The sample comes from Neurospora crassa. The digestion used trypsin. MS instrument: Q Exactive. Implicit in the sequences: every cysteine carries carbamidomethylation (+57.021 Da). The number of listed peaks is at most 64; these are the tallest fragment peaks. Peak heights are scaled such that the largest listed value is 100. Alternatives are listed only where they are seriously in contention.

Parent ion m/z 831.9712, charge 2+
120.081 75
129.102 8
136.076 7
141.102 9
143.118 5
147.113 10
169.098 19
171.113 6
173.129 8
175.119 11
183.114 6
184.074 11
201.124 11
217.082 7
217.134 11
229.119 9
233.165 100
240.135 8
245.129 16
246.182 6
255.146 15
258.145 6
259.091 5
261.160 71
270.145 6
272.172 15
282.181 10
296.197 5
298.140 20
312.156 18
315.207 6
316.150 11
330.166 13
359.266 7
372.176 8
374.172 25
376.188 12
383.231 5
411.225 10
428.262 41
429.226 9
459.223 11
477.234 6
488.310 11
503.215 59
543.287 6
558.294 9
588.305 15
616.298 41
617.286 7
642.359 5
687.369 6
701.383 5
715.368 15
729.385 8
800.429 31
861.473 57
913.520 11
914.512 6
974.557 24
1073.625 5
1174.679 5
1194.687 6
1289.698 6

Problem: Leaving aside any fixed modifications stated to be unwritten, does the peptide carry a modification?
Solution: Modifications to report: none.

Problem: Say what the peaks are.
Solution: 120.081 F immonium; 129.102 y1-H2O; 147.113 y1; 233.165 a2; 246.182 y2; 261.160 b2; 298.140 internal-DTV-H2O; 312.156 internal-IDT-H2O; 316.150 internal-DTV; 330.166 internal-IDT; 359.266 y3; 372.176 internal-EEI; 374.172 internal-PFE; 376.188 internal-FID; 477.234 internal-FIDT; 488.310 y4; 503.215 internal-PFEE; 616.298 internal-PFEEI; 715.368 internal-PFEEIV; 861.473 y7; 974.557 y8; 1073.625 y9; 1174.679 y10; 1289.698 y11

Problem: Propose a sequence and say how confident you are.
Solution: IFIDTVLPFEEIVK - 99%

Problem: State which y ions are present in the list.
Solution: y1, y2, y3, y4, y7, y8, y9, y10 and y11.

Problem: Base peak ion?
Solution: m/z: 233.165 | Ion: a2 | Description: the first 2 residues (IF), charge 1+, minus CO

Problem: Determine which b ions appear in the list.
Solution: b2.